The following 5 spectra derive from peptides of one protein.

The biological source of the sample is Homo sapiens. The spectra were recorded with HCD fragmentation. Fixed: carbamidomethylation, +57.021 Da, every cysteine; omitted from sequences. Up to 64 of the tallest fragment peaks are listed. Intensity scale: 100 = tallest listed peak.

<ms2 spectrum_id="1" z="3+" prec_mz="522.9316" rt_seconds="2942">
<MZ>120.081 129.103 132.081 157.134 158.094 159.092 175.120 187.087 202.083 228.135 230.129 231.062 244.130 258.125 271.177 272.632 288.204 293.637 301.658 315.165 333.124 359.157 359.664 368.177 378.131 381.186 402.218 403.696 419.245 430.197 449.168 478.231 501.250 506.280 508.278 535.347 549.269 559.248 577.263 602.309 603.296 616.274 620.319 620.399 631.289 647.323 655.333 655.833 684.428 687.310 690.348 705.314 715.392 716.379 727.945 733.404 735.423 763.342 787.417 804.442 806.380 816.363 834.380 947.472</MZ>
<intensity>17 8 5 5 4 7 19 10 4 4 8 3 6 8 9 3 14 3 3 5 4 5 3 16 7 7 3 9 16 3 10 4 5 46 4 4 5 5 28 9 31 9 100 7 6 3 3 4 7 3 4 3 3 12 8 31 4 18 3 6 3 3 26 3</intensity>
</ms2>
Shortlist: {"AWKDDFALNSMLR": "confident"}
Assigned peaks: 620.319 is y5+ | 506.280 is y4+ | 603.296 is y5-NH3+ | 733.404 is y6+ | 834.380 is b7+ | 175.120 is y1+ | 763.342 is b6+ | 120.081 is imm F | 419.245 is y3+ | 288.204 is y2+ | 716.379 is y6-NH3+ | 449.168 is internal-DDFA | 602.309 is y5-H2O+ | 271.177 is y2-NH3+ | 616.274 is b5+ | 258.125 is b2+ | 230.129 is a2+ | 378.131 is internal-DDF | 159.092 is imm W | 804.442 is y7+ | 244.130 is internal-KD | 631.289 is b11-H2O++ | 359.157 is internal-KDD | 315.165 is internal-LNS | 501.250 is b4+ | 228.135 is internal-LN | 655.833 is y11++ 13C | 158.094 is y1-NH3+ | 333.124 is internal-NSM | 202.083 is internal-NS | 787.417 is y7-NH3+ | 816.363 is b7-H2O+ | 715.392 is y6-H2O+ | 806.380 is a7+ | 655.333 is y11++ | 402.218 is y3-NH3+ | 301.658 is y5-H2O++ | 947.472 is b8+ | 231.062 is internal-DD

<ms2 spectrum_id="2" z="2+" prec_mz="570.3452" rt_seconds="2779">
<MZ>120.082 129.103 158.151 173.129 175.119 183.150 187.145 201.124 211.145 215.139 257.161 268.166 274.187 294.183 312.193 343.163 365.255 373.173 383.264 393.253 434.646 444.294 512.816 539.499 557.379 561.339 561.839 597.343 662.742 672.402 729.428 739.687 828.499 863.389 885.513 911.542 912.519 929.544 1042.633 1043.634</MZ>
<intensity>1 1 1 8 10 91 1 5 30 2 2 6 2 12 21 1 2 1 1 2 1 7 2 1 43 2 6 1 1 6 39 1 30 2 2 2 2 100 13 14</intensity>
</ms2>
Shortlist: {"PITVGDLGIVR": "confident"}
Assigned peaks: 929.544 is y9+ | 183.150 is a2+ | 557.379 is y5+ | 729.428 is y7+ | 828.499 is y8+ | 211.145 is b2+ | 312.193 is b3+ | 1043.634 is y10+ 13C | 1042.633 is y10+ | 294.183 is b3-H2O+ | 175.119 is y1+ | 173.129 is internal-TV-CO | 444.294 is y4+ | 672.402 is y6+ | 201.124 is internal-TV | 215.139 is internal-IT | 561.339 is precursor-H2O++ | 912.519 is y9-NH3+ | 911.542 is y9-H2O+ | 393.253 is b4-H2O+ | 512.816 is y10-H2O++ | 257.161 is y2-NH3+ | 274.187 is y2+ | 343.163 is internal-GDLG | 187.145 is internal-IT-CO | 383.264 is internal-LGIV | 373.173 is internal-TVGD

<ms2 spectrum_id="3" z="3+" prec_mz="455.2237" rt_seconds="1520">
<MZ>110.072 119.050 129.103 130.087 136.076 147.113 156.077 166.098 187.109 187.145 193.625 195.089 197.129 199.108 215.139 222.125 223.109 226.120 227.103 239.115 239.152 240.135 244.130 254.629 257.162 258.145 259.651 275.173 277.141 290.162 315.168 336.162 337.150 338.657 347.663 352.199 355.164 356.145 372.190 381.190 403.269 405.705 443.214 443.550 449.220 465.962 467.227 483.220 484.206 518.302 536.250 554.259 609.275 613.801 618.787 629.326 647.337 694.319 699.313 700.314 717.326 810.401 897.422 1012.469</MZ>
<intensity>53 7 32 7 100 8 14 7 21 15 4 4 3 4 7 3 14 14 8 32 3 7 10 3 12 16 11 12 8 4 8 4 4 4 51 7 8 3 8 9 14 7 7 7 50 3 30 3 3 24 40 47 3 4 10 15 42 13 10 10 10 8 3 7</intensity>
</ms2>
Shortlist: {"HTLDSYEDKQK": "confident"}
Assigned peaks: 136.076 is imm Y | 110.072 is imm H | 449.220 is y7++ | 554.259 is b5+ | 647.337 is y5+ | 536.250 is b5-H2O+ | 129.103 is y1-H2O+ | 239.115 is b2+ | 467.227 is b4+ | 518.302 is y4+ | 258.145 is y2-NH3+ | 187.145 is internal-TL-CO | 629.326 is y5-H2O+ | 403.269 is y3+ | 257.162 is y2-H2O+ | 275.173 is y2+ | 259.651 is y4++ | 717.326 is b6+ | 244.130 is internal-DK | 699.313 is b6-H2O+ | 372.190 is internal-DKQ | 810.401 is y6+ | 147.113 is y1+ | 315.168 is y5-H2O++ | 130.087 is y1-NH3+ | 1012.469 is y8+ | 215.139 is internal-TL | 352.199 is b3+ | 405.705 is y6++ | 613.801 is y10++ | 193.625 is y3-NH3++ | 197.129 is internal-TL-H2O | 609.275 is b10++

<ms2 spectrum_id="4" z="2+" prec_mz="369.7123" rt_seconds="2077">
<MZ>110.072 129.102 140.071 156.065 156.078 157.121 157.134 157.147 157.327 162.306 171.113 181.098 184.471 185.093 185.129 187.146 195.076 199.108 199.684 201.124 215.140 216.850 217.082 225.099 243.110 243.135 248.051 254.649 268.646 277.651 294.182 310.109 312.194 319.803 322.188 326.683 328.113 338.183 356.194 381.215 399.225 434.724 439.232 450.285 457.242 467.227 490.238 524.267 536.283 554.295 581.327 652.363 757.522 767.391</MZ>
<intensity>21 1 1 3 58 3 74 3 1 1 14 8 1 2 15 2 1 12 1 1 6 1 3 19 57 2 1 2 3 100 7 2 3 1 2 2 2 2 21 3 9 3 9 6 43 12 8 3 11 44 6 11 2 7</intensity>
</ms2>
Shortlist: {"ALPTLSH": "confident"}
Assigned peaks: 277.651 is y5++ | 157.134 is a2+ | 156.078 is y1+ | 243.110 is y2+ | 554.295 is y5+ | 457.242 is y4+ | 356.194 is y3+ | 110.072 is imm H | 225.099 is y2-H2O+ | 185.129 is b2+ | 171.113 is internal-PT-CO | 199.108 is internal-PT | 536.283 is y5-H2O+ | 439.232 is y4-H2O+ | 399.225 is internal-PTLS | 181.098 is internal-PT-H2O | 294.182 is internal-LPT-H2O | 215.140 is internal-TL | 268.646 is y5-H2O++ | 312.194 is internal-LPT | 338.183 is y3-H2O+ | 187.146 is internal-TL-CO | 201.124 is internal-LS

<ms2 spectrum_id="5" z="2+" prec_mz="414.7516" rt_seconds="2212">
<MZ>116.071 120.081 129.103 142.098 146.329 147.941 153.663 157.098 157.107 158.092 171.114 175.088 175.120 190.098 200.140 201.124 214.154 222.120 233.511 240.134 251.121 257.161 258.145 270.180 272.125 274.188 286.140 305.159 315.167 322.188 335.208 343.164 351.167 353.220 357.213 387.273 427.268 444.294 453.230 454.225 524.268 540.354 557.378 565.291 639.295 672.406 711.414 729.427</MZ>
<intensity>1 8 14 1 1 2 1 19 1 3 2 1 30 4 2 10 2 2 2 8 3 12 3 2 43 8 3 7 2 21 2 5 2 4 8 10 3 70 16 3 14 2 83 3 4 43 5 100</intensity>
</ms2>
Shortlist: {"VGDLGIVR": "confident"}
Assigned peaks: 729.427 is y7+ | 557.378 is y5+ | 444.294 is y4+ | 272.125 is b3+ | 672.406 is y6+ | 175.120 is y1+ | 157.098 is b2+ | 129.103 is a2+ | 257.161 is y2-NH3+ | 387.273 is y3+ | 274.188 is y2+ | 711.414 is y7-H2O+ | 343.164 is internal-GDLG | 427.268 is y4-NH3+ | 286.140 is internal-GDL | 158.092 is y1-NH3+ | 540.354 is y5-NH3+ | 270.180 is internal-GIV | 171.114 is internal-LG | 157.107 is y1-H2O+

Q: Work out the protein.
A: Probable splicing factor YJU2B (YJU2B, P13994).

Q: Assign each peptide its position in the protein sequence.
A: ALPTLSH (162-168), AWKDDFALNSMLR (175-187), HTLDSYEDKQK (234-244), PITVGDLGIVR (287-297), VGDLGIVR (290-297).

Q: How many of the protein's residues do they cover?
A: Coverage: 42 of 396 residues, 11%.